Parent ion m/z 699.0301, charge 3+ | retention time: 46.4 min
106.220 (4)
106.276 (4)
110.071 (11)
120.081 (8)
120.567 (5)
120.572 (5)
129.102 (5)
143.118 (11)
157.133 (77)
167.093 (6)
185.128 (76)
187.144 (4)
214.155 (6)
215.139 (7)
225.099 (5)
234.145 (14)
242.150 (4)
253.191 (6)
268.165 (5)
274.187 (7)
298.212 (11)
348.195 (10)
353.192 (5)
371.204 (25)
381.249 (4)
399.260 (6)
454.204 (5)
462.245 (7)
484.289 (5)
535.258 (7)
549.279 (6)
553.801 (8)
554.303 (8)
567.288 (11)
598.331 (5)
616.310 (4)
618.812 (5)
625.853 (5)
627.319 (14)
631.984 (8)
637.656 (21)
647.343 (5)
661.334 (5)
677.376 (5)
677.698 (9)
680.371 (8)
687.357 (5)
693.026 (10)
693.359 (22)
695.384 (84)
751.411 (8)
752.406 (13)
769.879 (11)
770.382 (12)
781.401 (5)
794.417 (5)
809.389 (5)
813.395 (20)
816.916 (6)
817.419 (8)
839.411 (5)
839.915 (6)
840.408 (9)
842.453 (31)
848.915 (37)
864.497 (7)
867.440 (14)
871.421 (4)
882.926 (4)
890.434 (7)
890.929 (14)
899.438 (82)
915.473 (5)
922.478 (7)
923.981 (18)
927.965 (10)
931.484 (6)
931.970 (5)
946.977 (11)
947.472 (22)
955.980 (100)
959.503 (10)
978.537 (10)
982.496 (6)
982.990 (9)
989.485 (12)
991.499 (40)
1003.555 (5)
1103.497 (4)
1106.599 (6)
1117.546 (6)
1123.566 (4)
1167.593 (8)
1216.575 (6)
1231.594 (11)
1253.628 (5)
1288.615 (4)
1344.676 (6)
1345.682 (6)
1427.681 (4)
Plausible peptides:
1) LALTASH(+57.02)INQM(+15.99)FPNIHSK, 0.90
Modifications: carbamidomethylation on H7 and oxidation on M11 | Chemical formula: C92H147N27O27S | Monoisotopic mass: 2094.0680 Da | Organism: Caenorhabditis elegans | Observed mass: 2094.068 Da | Order not fixed by the main ion series: S17-K18
What each peak is: {"imm. H": 110.071, "imm. F": 120.081, "y1-H2O": 129.102, "a2": 157.133, "b2": 185.128, "internal-LT-CO": 187.144, "internal-LT": 215.139, "internal-HS": 225.099, "y2": 234.145, "b3": 298.212, "y6^2+": 348.195, "y3-H2O": 353.192, "y3": 371.204, "b4-H2O": 381.249, "b4": 399.260, "internal-TASH(+57.02)": 454.204, "internal-PNIH": 462.245, "y4": 484.289, "internal-PNIHS": 549.279, "b10^2+": 553.801, "b10^2+ isotope": 554.303, "y5": 598.331, "b11-NH3^2+": 618.812, "b11^2+": 627.319, "y16^3+": 637.656, "y17^3+": 661.334, "y6-H2O": 677.376, "prec-CH4SO^3+": 677.698, "prec-H2O^3+": 693.026, "prec-NH3^3+": 693.359, "y6": 695.384, "b7": 751.411, "y12^2+": 769.879, "y12^2+ isotope": 770.382, "y13-CH4SO^2+": 781.401, "y13^2+": 813.395, "y14-CH4SO^2+": 816.916, "y14-CH4SO^2+ isotope": 817.419, "y14-H2O^2+": 839.915, "y14-NH3^2+": 840.408, "y7": 842.453, "y14^2+": 848.915, "b8": 864.497, "y15-CH4SO^2+": 867.440, "y15-H2O^2+": 890.434, "y15-NH3^2+": 890.929, "y15^2+": 899.438, "y16-CH4SO^2+": 923.981, "y16-H2O^2+": 946.977, "y16-NH3^2+": 947.472, "y16^2+": 955.980, "y17-CH4SO^2+": 959.503, "b9": 978.537, "y17-H2O^2+": 982.496, "y17-NH3^2+": 982.990, "y8": 989.485, "y17^2+": 991.499, "b10": 1106.599, "y9": 1117.546, "y10-CH4SO": 1167.593, "y10": 1231.594, "b11": 1253.628, "y11": 1344.676, "y11 isotope": 1345.682}

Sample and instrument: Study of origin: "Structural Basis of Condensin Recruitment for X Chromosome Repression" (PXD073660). Species of origin: Caenorhabditis elegans. Protein digestion was performed with trypsin. Acquired on Orbitrap Ascend.